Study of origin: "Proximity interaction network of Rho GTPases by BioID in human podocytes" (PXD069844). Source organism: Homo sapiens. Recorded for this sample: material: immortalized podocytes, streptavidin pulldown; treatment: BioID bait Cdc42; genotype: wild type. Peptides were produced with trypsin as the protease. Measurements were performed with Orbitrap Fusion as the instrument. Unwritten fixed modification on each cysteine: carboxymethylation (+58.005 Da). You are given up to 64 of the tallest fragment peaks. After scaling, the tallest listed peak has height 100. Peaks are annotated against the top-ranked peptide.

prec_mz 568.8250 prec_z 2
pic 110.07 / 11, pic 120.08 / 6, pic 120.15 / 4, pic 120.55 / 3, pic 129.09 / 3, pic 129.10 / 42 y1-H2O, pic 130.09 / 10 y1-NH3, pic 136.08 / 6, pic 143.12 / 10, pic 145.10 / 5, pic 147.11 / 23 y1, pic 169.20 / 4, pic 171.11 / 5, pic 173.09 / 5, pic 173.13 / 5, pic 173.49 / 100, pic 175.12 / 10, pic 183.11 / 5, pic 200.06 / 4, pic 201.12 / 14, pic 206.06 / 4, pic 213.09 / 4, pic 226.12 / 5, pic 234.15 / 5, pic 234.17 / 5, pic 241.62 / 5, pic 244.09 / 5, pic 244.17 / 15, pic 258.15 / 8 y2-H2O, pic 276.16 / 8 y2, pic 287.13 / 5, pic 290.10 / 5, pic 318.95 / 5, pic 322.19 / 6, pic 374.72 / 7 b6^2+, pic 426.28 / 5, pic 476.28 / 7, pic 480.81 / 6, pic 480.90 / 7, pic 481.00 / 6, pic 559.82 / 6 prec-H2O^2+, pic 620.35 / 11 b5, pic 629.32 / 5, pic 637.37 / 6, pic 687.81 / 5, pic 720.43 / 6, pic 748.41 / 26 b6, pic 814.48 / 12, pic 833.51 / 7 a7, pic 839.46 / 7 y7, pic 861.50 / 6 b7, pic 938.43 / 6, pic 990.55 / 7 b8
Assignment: (fo)-RLPPQQIEK, probability 75% or another sequence or form, probability 25%
Precursor neutral mass: 1135.635 Da